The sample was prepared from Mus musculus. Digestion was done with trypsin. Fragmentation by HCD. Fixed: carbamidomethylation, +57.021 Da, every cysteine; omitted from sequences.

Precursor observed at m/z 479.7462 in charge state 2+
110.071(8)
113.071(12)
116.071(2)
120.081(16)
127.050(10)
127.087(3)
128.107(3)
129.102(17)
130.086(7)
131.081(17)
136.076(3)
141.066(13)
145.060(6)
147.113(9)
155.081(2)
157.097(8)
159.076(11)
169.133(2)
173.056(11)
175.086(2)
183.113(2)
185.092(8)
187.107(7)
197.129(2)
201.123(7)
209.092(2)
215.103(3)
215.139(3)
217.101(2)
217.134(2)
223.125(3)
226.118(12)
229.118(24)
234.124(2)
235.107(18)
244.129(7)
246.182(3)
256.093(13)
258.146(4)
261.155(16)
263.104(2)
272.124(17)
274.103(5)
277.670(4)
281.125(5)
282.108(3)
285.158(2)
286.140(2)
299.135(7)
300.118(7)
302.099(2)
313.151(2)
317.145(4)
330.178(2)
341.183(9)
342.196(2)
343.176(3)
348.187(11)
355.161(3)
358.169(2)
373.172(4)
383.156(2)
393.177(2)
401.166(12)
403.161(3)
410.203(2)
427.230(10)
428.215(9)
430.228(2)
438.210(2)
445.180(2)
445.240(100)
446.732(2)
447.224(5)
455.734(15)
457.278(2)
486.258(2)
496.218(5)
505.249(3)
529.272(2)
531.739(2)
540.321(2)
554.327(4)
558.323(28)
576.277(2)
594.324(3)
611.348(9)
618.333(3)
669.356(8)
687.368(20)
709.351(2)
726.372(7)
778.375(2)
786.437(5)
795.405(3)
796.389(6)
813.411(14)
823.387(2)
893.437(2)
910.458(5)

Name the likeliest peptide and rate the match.
GDVEIPSNK - almost certain, 99%

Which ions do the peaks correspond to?
445.24  y4
558.32  y5
229.12  internal-VE
687.37  y6
272.12  b3
129.10  y1-H2O
261.16  y2
401.17  b4
348.19  y3
173.06  b2
427.23  y4-H2O
147.11  y1
428.22  y4-NH3
669.36  y6-H2O
185.09  internal-PS
157.10  internal-PS-CO
130.09  y1-NH3
299.14  internal-PSN
201.12  internal-VE-CO
187.11  internal-DV-CO
244.13  a3
145.06  a2
786.44  y7
281.13  internal-PSN-H2O
373.17  a4
215.10  internal-DV
223.13  y4 2+
330.18  y3-H2O
383.16  b4-H2O